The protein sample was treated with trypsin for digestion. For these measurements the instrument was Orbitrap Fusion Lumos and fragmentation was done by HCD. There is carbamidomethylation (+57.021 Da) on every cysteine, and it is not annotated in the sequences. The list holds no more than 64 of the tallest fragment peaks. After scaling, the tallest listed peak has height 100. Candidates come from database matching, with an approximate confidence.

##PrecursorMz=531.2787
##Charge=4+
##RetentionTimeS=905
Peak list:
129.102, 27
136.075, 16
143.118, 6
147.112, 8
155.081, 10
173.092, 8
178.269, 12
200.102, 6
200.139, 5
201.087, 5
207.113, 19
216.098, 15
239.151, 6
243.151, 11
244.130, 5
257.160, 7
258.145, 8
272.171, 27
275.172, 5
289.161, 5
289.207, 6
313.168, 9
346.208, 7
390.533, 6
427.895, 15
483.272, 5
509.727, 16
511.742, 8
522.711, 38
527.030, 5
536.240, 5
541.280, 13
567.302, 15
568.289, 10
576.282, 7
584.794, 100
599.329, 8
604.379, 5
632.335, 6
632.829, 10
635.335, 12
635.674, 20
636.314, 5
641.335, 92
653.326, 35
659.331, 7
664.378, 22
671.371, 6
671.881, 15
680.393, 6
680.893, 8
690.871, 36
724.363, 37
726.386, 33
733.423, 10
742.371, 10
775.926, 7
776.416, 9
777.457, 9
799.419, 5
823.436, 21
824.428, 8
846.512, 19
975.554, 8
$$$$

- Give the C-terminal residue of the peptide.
  K, that is, lysine.

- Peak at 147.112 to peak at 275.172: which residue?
  The residue matching the gap of 128.060 is glutamine (Q), residue mass 128.059.

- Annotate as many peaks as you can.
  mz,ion
147.11,y1 +K
275.17,y2 +Q
346.21,y3 +A
483.27,y4 +H
541.28,y9(2+)
584.79,y10(2+) +S
641.34,y11(2+) +L
427.90,y11(3+)
690.87,y12(2+) +V
726.39,y13(2+) +A
775.93,y14(2+) +V
201.09,b2 +EA
742.37,b7
659.33,b18(3+)
129.10,y1-H2O
257.16,y2-H2O
258.15,y2-NH3
576.28,y10-NH3(2+)
632.34,y11-H2O(2+)
632.83,y11-NH3(2+)
653.33,b6-H2O
724.36,b7-H2O
823.44,b8-H2O
173.09,a2
527.03,p-NH3(4+)
200.10,internal-AQ
216.10,internal-SQ
244.13,internal-DK

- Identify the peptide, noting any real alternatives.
  EAQDKVAVLSQNRAEHAQK (very high, 99%)

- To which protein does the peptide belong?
  Acetyl-CoA acetyltransferase, cytosolic (Acat2, Q8CAY6), residues 176 to 194 (other genes whose proteins hold it: 1).